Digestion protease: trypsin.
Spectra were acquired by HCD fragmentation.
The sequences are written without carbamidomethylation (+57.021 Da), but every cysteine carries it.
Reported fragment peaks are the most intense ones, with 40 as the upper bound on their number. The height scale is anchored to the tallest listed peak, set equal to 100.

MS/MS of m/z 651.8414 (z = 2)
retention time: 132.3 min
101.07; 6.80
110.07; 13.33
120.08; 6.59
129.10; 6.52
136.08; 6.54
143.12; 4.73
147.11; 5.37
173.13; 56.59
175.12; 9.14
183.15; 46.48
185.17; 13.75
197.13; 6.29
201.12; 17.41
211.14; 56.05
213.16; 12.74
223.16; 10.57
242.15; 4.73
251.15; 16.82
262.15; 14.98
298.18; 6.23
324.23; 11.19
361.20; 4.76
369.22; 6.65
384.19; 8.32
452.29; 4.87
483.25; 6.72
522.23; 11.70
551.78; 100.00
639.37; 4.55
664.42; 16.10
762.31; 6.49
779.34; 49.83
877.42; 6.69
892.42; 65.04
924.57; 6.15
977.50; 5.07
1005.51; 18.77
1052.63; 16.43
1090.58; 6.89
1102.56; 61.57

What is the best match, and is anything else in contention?
TVPLIQEMESR (0.99)

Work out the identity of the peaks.
175.12 y1; 262.15 y2; 522.23 y4; 779.34 y6; 892.42 y7; 1005.51 y8; 1102.56 y9; 551.78 y9 2+; 201.12 b2; 298.18 b3; 762.31 y6-NH3; 173.13 a2; 183.15 internal PL-CO; 197.13 internal VP; 211.14 internal PL; 242.15 internal IQ; 324.23 internal PLI; 452.29 internal PLIQ; 101.07 imm(Q)